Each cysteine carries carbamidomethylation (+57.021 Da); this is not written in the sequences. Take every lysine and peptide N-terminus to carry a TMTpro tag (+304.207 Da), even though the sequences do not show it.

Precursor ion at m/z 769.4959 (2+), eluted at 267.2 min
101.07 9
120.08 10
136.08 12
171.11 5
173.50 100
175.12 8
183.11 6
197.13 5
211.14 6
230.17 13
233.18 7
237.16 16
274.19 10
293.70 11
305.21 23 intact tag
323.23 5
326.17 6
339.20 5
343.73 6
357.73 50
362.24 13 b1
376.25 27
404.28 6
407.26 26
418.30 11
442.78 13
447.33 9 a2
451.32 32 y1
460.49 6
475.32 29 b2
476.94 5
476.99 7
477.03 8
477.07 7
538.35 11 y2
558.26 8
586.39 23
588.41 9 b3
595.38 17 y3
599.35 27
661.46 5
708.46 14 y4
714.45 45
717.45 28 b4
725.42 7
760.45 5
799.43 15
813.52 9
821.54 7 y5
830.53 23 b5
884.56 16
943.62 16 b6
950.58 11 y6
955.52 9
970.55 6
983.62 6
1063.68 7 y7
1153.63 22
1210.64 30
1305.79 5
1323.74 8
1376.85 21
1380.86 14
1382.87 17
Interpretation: GIIELLGSK
Confidence: 0.99
Mods: only the fixed ones; Elemental formula: C58[13C]14H126N12[15N]4O19; Error: +2.4 ppm; Share of listed intensity explained: 26%; Cleavages seen: 8 of 8; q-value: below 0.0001; Observed mass: 1536.977 Da

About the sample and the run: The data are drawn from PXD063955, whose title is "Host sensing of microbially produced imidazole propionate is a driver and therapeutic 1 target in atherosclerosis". Species: Mus musculus. Digestion enzyme: trypsin. The instrument was Orbitrap Fusion, and the fragmentation method was HCD.